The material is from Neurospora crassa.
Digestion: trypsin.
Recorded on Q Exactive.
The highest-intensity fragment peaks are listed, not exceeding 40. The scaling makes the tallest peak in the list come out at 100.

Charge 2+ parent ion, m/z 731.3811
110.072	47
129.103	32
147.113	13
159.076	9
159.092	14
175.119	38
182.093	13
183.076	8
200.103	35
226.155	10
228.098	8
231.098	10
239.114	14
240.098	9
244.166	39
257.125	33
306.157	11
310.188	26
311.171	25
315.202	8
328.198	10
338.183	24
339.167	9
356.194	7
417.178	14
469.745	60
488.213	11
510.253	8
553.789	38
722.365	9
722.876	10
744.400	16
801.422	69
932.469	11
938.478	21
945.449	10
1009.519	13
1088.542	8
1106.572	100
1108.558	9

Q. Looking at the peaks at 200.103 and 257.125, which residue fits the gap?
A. The separation is 57.022, consistent with glycine (G) at residue mass 57.021.

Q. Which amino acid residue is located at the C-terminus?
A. Arginine [R].

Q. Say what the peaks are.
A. 1106.57 = y12 | 801.42 = y9 | 469.75 = y10++ | 110.07 = immonium H | 175.12 = y1 | 553.79 = y12++ | 200.10 = b2 | 257.13 = b3 | 338.18 = b4-H2O | 938.48 = y10 | 744.40 = y8 | 239.11 = b3-H2O | 1009.52 = y11 | 182.09 = b2-H2O | 306.16 = internal-PAH | 722.88 = p-NH3++ | 328.20 = a4 | 339.17 = b4-NH3 | 240.10 = b3-NH3 | 183.08 = b2-NH3 | 356.19 = b4

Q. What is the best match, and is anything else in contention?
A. QAGVPAHGGGGIGLDR - 99%

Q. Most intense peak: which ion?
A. m/z 1106.572 corresponds to y12, i.e. the last 12 residues (PAHGGGGIGLDR), charge 1+.

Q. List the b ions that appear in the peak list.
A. b2, b3 and b4.

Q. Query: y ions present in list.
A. y1, y8, y9, y10, y11 and y12.

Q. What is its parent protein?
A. Aspartate--tRNA ligase, cytoplasmic (NCU00915, Q7SFD2), residues 553 to 568.